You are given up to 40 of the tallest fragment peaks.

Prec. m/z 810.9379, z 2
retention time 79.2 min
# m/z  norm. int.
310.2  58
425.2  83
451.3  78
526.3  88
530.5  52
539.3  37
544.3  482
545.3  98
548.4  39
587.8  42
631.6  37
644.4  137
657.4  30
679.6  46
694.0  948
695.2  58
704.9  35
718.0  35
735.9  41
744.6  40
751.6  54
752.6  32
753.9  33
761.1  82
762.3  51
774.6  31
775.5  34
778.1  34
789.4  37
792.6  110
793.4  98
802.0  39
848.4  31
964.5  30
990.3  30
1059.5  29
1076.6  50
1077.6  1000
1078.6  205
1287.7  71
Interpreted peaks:
544.3	y5
657.4	y6
964.5	b6
1077.6	b7
1287.7	b9
526.3	y5-18
1059.5	b7-18
802.0	precursor-18(2+)
545.3	y5 M+1
1078.6	b7 M+1
Likeliest peptide: [+304.2071]-ETNLDSLPLVDT
How sure: highly likely, 90%
Modifications: a TMTpro tag on the N-terminus; Molecular formula: C64[13C]7H118N14[15N]2O26; Theoretical neutral mass: 1619.8579 Da; Error: +2.1 ppm; Explained intensity: 46%; Bonds covered: 3 of 11; Protein match: Vimentin (VIM, P08670); Protein's organism: Homo sapiens; Measured neutral mass: 1619.861 Da; Peptide ends: one end was not made by the enzyme

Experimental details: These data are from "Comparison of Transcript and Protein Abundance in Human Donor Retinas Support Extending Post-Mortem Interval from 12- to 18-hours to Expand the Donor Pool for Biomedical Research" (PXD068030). Organism of origin: Homo sapiens. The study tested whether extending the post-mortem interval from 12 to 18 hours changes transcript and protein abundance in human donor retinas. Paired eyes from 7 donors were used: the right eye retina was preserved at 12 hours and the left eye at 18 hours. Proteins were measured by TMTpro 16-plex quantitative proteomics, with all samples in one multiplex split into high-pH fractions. Recorded for this sample: material: retina (macular punch inferior to fovea); mixed in multiplex: post-mortem interval 12 h and 18 h, 7 donors; fraction: high pH fraction 20% acetonitrile. Digestion: trypsin. How were the spectra acquired? On Orbitrap Eclipse, using CID. Fragment masses are of low resolution, good to about 0.5 m/z.